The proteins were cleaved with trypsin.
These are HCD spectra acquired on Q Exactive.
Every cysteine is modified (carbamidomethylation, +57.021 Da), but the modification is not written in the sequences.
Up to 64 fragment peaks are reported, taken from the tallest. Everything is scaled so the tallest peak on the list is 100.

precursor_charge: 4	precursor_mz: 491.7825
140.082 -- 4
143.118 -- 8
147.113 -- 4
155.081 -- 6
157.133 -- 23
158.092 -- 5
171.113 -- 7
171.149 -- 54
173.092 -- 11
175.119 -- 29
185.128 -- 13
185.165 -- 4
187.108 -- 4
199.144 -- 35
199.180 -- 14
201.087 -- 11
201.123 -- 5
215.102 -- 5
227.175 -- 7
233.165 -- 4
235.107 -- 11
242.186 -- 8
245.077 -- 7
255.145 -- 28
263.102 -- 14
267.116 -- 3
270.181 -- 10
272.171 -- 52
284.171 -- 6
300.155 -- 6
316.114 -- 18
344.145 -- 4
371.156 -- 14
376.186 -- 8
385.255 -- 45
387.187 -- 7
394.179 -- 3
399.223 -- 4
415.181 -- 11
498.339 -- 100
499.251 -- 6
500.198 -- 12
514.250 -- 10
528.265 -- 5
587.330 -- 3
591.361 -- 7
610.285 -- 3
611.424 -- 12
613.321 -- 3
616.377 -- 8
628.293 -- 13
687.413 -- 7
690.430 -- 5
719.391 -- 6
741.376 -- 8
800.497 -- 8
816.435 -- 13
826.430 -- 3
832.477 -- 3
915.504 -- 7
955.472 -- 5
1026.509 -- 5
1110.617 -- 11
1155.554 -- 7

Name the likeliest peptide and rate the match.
{"VVAEDVLKPGTDEILLPR": "confident"}

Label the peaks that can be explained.
175.119 (y1); 272.171 (y2); 385.255 (y3); 498.339 (y4); 611.424 (y5); 1110.617 (y10); 199.144 (b2); 270.181 (b3); 399.223 (b4); 514.250 (b5); 613.321 (b6); 158.092 (y1-NH3); 255.145 (y2-NH3); 171.149 (a2); 242.186 (a3); 143.118 (VA-CO internal); 155.081 (PG internal); 171.113 (VA internal); 173.092 (AE-CO internal); 187.108 (DV-CO internal); 199.180 (IL-CO internal); 201.087 (AE internal); 215.102 (DV internal); 227.175 (IL internal); 245.077 (ED internal); 300.155 (VAE internal); 316.114 (AED internal); 344.145 (EDV internal); 371.156 (PGTD internal); 415.181 (VAED internal); 500.198 (PGTDE internal)

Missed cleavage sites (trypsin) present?
Missed cleavages: none.

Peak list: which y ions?
y1, y2, y3, y4, y5 and y10.

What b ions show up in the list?
b2, b3, b4, b5 and b6.

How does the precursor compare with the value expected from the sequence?
The calculated m/z comes out at 491.7820, for an error of +1.0 ppm.